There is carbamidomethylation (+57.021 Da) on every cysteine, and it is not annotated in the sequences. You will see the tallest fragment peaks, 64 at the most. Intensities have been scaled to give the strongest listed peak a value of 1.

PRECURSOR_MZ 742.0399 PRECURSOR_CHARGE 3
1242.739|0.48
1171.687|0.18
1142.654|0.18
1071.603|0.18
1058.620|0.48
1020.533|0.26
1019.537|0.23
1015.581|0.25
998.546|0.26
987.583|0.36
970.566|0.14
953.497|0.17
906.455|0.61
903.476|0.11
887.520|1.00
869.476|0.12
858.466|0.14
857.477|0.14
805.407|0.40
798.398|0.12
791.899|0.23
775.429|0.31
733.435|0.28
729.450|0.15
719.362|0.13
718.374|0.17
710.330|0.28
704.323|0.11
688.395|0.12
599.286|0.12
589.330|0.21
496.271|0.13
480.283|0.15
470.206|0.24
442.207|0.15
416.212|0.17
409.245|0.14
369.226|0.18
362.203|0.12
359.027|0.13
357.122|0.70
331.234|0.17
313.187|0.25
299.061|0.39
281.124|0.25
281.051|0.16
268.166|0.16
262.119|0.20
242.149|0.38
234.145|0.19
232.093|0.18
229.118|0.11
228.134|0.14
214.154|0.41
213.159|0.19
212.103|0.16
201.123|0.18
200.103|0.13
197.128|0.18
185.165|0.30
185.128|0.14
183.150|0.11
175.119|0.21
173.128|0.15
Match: SGSLAAESIFNQLTSENLQSK
Match confidence: good, 90%
Lower-ranked matches: none
Modifications: none | Theoretical neutral mass: 2223.1019 Da | Precursor mass error: -1.8 ppm | Intensity explained: 18% | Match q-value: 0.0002 | Precursor neutral mass: 2223.098 Da | Residues the ladder does not order: S1-S3, L4-A5, A6-Q12, N17-L18, S20-K21
Peak assignments: {"b3+": 232.093, "y2+": 234.145, "y3+": 362.203, "b5+": 416.212, "y5+": 589.330, "y6+": 718.374, "b9-H2O+": 798.398, "y7+": 805.407, "y8+": 906.455, "y9+": 1019.537, "y9+ 13C": 1020.533}

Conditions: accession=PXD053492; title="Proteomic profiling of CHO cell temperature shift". The sample was prepared from Cricetulus griseus. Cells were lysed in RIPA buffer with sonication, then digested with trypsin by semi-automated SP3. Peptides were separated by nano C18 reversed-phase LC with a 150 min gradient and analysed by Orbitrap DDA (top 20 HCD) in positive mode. Experimental condition: strain: CHO-K1 (monoclonal antibody producing); material: cells; medium: SFM-II; treatment: temperature shift to 31 °C. The digesting enzyme was trypsin. The measurements used Orbitrap Eclipse as the mass spectrometer and HCD for fragmentation.